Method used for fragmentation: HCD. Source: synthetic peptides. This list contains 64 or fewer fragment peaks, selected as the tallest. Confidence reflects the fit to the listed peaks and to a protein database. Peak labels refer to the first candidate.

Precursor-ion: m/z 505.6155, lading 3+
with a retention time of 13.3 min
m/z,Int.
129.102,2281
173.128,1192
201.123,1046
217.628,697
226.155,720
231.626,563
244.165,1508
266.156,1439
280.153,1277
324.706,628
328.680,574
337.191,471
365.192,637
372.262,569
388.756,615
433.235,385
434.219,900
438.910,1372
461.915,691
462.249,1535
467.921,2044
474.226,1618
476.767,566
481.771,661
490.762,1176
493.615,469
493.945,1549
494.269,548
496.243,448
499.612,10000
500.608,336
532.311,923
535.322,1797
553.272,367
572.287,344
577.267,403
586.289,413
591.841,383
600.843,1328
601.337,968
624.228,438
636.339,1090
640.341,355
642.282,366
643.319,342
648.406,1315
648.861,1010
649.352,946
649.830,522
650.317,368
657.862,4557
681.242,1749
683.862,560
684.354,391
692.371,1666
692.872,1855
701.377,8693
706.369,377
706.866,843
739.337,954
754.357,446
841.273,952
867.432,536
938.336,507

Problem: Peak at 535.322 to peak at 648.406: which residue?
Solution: A gap of 113.084 fits leucine or isoleucine (L/I), residue mass 113.084.

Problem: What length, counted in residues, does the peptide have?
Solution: It has 13 residues.

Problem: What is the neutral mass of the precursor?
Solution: 1513.825 Da, where the mass equals 3 times (m/z − 1.00728).

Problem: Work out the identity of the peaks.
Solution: [(244.165, "y2 +PK"), (372.262, "y3 +K"), (535.322, "y4 +Y"), (648.406, "y5 +L"), (324.706, "y5^2"), (388.756, "y6^2 +K"), (532.311, "y9^2 +TGE"), (600.843, "y10^2 +H"), (657.862, "y11^2 +N"), (438.910, "y11^3"), (701.377, "y12^2 +S"), (467.921, "y12^3"), (201.123, "b2 +LS"), (553.272, "b5 +NHT"), (739.337, "b7 +GE"), (867.432, "b8 +K"), (434.219, "b8^2"), (490.762, "b9^2 +L"), (572.287, "b10^2 +Y"), (636.339, "b11^2 +K"), (129.102, "y1-H2O"), (226.155, "y2-H2O"), (591.841, "y10-H2O^2"), (648.861, "y11-H2O^2"), (649.352, "y11-NH3^2"), (692.371, "y12-H2O^2"), (692.872, "y12-NH3^2"), (173.128, "a2"), (499.612, "precursor-H2O^3")]

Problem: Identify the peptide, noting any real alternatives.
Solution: LSNHTGEKLYKPK, 99%